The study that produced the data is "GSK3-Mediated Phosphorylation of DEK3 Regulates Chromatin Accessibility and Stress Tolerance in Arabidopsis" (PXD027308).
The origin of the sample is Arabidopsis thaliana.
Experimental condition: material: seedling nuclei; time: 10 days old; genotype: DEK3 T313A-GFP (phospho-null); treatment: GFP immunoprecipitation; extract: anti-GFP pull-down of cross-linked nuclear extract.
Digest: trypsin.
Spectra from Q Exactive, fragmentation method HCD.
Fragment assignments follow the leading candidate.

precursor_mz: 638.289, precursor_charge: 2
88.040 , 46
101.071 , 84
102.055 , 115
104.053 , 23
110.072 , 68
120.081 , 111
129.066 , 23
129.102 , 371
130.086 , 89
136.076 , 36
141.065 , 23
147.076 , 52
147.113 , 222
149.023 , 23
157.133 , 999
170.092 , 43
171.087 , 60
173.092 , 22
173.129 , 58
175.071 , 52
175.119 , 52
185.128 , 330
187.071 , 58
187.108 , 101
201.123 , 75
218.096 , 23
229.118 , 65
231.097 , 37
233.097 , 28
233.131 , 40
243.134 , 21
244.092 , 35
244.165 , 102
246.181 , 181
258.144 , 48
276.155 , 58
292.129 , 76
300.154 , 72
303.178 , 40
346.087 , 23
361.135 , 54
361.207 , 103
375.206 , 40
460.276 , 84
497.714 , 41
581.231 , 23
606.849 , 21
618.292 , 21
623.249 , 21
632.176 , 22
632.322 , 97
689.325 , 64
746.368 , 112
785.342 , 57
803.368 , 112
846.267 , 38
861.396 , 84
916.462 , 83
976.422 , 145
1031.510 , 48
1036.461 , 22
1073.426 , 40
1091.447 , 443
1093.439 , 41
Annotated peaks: 157.133 [a2]; 1091.447 [y10]; 129.102 [y1-H2O]; 185.128 [b2]; 147.113 [y1]; 246.181 [y2]; 976.422 [y9]; 746.368 [y7]; 361.207 [y3]; 632.322 [y6]; 130.086 [y1-NH3]; 861.396 [y8]; 460.276 [y4]; 201.123 [internal-LD-CO]; 300.154 [b3]; 229.118 [internal-LD]; 88.040 [immonium D]; 346.087 [internal-DDD]
Leading candidate: ALDDDNGDVDVK (0.99)
Molecular formula: C51H82N14O24 | Calculated mass: 1274.5626 Da | Matched intensity: 61% | Bond coverage: 9 of 11 | Residues the ladder does not order: A1-L2, G7-D8